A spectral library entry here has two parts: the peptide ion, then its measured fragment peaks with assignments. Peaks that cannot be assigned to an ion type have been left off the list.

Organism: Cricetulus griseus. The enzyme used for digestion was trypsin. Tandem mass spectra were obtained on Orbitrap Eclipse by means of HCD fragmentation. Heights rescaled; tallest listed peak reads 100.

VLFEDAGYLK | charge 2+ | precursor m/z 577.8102
pk 120.081 56 imm(F)
pk 129.102 11 y1-H2O
pk 130.086 4 y1-NH3
pk 136.076 9 imm(Y)
pk 147.113 11 y1
pk 185.165 68 a2
pk 213.160 31 b2
pk 233.165 6 internal-LF-CO
pk 249.124 33 internal-FE-CO
pk 260.197 9 y2
pk 261.160 4 internal-LF
pk 277.119 18 internal-FE
pk 471.733 7 y8^2
pk 480.282 6 y4
pk 551.321 12 y5
pk 666.347 20 y6
pk 795.390 28 y7
pk 942.458 100 y8
pk 1055.541 12 y9
Assignment confidence: confident

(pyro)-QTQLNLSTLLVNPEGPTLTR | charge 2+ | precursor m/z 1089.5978
pk 175.119 9 y1
pk 185.092 1 a2
pk 228.134 3 internal-LN
pk 276.167 3 y2
pk 323.135 11 b3-H2O
pk 341.146 26 b3
pk 341.219 1 internal-LNL
pk 356.194 3 internal-QLN
pk 389.251 2 y3
pk 426.235 5 a4
pk 454.230 20 b4
pk 540.279 2 a5
pk 568.274 24 b5
pk 587.353 5 y5
pk 644.374 18 y6
pk 653.362 2 a6
pk 663.343 2 b6-H2O
pk 664.333 4 b6-NH3
pk 681.357 100 b6
pk 750.379 5 b7-H2O
pk 751.367 4 b7-NH3
pk 768.389 8 b7
pk 773.420 2 y7
pk 851.427 10 b8-H2O
pk 870.469 60 y8
pk 964.511 30 b9-H2O
pk 966.498 2 y9-H2O
pk 967.487 5 y9-NH3
pk 982.521 2 b9
pk 984.512 78 y9
pk 1078.589 2 b10-NH3
pk 1083.581 40 y10
pk 1095.606 4 b10
pk 1196.665 41 y11
pk 1309.749 17 y12
pk 1410.795 14 y13
pk 1480.805 1 y14-NH3
pk 1497.828 29 y14
pk 1610.912 8 y15
pk 1724.954 3 y16
Assignment confidence: confident

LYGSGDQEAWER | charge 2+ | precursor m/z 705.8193
pk 136.076 47 imm(Y)
pk 145.061 2 internal-GS
pk 175.119 11 y1
pk 193.098 1 internal-YG-CO
pk 221.093 4 internal-YG
pk 249.160 75 a2
pk 260.088 1 internal-SGD
pk 277.155 21 b2
pk 304.162 11 y2
pk 308.125 2 internal-YGS
pk 317.110 3 internal-GSGD
pk 334.177 8 b3
pk 393.215 1 a4
pk 403.199 1 b4-H2O
pk 421.210 1 b4
pk 490.242 12 y3
pk 530.230 2 y9-H2O^2
pk 539.235 3 y9^2
pk 558.741 4 y10-H2O^2
pk 561.280 17 y4
pk 567.746 3 y10^2
pk 640.272 5 y11-H2O^2
pk 649.277 10 y11^2
pk 690.322 13 y5
pk 801.356 4 y6-NH3
pk 818.381 19 y6
pk 933.408 9 y7
pk 990.437 33 y8
pk 1059.450 1 y9-H2O
pk 1077.462 19 y9
pk 1116.472 5 y10-H2O
pk 1134.483 100 y10
pk 1297.546 9 y11
Assignment confidence: confident

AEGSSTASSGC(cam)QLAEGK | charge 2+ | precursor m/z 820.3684
pk 147.113 4 y1
pk 173.092 15 a2
pk 186.124 3 y2-H2O
pk 201.087 26 b2
pk 204.134 33 y2
pk 258.109 15 b3
pk 315.167 12 y3-H2O
pk 317.146 6 a4
pk 327.130 9 b4-H2O
pk 333.177 22 y3
pk 345.141 14 b4
pk 404.215 34 y4
pk 414.163 7 b5-H2O
pk 515.211 8 b6-H2O
pk 517.299 15 y5
pk 533.221 4 b6
pk 586.248 8 b7-H2O
pk 604.259 5 b7
pk 645.358 7 y6
pk 673.281 4 b8-H2O
pk 720.326 4 y15^2
pk 805.386 8 y7
pk 811.362 8 precursor-H2O^2
pk 862.410 36 y8
pk 949.442 51 y9
pk 1018.455 5 y10-H2O
pk 1036.474 100 y10
pk 1089.498 4 y11-H2O
pk 1107.511 61 y11
pk 1190.546 4 y12-H2O
pk 1208.558 37 y12
pk 1218.516 4 b13-H2O
pk 1236.516 5 b13
pk 1295.590 30 y13
pk 1382.621 4 y14
pk 1436.598 3 b15
pk 1439.643 15 y15
Assignment confidence: confident

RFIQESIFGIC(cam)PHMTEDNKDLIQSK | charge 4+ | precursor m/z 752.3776
pk 201.123 10 internal-SI
pk 234.145 10 y2
pk 235.119 11 internal-PH
pk 337.685 13 b5^2
pk 362.204 18 y3
pk 372.196 21 b6-H2O^2
pk 381.202 20 b6^2
pk 417.262 16 b3
pk 473.272 29 y8^2
pk 475.288 13 y4
pk 545.320 25 b4
pk 552.608 10 y14^3
pk 588.372 16 y5
pk 674.363 38 b5
pk 703.400 30 y6
pk 711.676 31 y18^3
pk 743.381 46 b6-H2O
pk 761.395 81 b6
pk 779.882 25 y13^2
pk 819.900 10 y14-NH3^2
pk 828.408 76 y14^2
pk 846.484 20 a7
pk 874.479 94 b7
pk 899.913 11 y15-NH3^2
pk 908.424 38 y15^2
pk 964.965 18 y16^2
pk 993.476 72 y17^2
pk 1021.550 16 b8
pk 1031.483 20 b17^2
pk 1058.502 16 y18-NH3^2
pk 1067.011 100 y18^2
pk 1078.569 35 b9
pk 1123.551 12 y19^2
pk 1191.653 19 b10
pk 1290.649 12 y11
Assignment confidence: confident

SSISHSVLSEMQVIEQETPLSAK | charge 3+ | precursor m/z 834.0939
pk 201.124 100 y2-NH3
pk 305.183 14 y3
pk 357.178 16 b4-H2O
pk 515.320 38 y5
pk 616.367 17 y6
pk 643.808 19 b12^2
pk 693.340 18 b13^2
pk 745.409 21 y7
pk 811.431 22 b8
pk 873.468 29 y8
pk 1002.511 52 y9
pk 1009.499 19 b10-H2O
pk 1027.515 47 b10
pk 1115.597 45 y10
pk 1158.547 13 b11
pk 1286.609 20 b12
pk 1385.674 19 b13
Assignment confidence: confident